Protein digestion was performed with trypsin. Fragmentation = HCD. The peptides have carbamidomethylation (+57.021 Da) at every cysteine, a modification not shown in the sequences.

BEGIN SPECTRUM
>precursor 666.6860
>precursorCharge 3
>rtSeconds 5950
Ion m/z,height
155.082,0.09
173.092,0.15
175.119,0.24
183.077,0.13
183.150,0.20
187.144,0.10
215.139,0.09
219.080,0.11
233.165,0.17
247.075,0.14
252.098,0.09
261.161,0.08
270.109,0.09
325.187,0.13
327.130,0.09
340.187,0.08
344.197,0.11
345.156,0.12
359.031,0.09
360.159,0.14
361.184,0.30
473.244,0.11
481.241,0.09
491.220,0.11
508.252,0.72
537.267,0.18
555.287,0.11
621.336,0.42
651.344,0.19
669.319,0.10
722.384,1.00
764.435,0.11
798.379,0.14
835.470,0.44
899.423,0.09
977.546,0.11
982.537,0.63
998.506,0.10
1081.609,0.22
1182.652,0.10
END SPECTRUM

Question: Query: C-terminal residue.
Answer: R, that is, arginine.

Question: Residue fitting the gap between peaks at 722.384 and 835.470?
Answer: The distance between the peaks is 113.086, which fits the residue mass of leucine or isoleucine (L/I), 113.084.

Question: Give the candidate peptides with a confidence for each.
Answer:
- EASGPINFTVFLTLFGER - 0.99

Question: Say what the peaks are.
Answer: 155.082: int. GP, 173.092: a2, 175.119: y1, 183.077: b2-H2O, 187.144: int. LT-CO, 215.139: int. LT, 233.165: int. FL-CO, 261.161: int. FL, 270.109: b3-H2O, 325.187: int. PIN, 327.130: b4-H2O, 361.184: y3, 491.220: y4-NH3, 508.252: y4, 537.267: b6-H2O, 621.336: y5, 669.319: b7, 722.384: y6, 798.379: b8-H2O, 835.470: y7, 899.423: b9-H2O, 982.537: y8, 1081.609: y9, 1182.652: y10